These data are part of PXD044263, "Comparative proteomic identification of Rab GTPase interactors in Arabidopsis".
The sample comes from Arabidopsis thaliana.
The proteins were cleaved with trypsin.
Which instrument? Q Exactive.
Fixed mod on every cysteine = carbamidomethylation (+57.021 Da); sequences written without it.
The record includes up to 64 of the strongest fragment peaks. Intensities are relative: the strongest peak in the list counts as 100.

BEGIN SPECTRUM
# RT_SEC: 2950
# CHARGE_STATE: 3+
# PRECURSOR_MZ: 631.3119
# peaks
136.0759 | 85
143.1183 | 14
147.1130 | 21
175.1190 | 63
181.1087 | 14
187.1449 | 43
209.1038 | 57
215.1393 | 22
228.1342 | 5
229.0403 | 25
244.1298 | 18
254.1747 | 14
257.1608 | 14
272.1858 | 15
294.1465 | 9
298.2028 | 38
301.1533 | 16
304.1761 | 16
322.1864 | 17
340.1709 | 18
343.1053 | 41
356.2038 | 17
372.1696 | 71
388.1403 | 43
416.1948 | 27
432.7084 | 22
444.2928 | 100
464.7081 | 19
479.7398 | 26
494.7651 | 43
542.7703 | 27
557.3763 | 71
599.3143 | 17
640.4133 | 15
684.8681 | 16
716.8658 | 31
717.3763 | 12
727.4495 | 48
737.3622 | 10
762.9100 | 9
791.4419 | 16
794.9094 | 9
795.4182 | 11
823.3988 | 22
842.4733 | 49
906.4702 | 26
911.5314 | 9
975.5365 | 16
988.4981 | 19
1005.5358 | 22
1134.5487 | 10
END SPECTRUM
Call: HALKDEEYDSM[Oxidation]LGIVR, confident, 99%
Modifications: oxidation on M11
Chemical formula: C81H130N22O28S
Calculated mass: 1890.9146 Da
Protein: Gamma carbonic anhydrase 1, mitochondrial (GAMMACA1, Q9FWR5)
Neutral mass: 1890.914 Da
Order not shown by the fragments: H1-A2, K4-E7, S10-M11, G13-V15
Marked peaks: y1 = 175.1190, y4 = 444.2928, y5 = 557.3763, y7 = 791.4419, y8 = 906.4702, b2 = 209.1038, b3 = 322.1864, b7 = 823.3988, y2-NH3 = 257.1608, y6-CH4SO = 640.4133, y7-CH4SO = 727.4495, y8-CH4SO = 842.4733, y9-CH4SO = 1005.5358, b3-H2O = 304.1761, a2 = 181.1087, imm. Y = 136.0759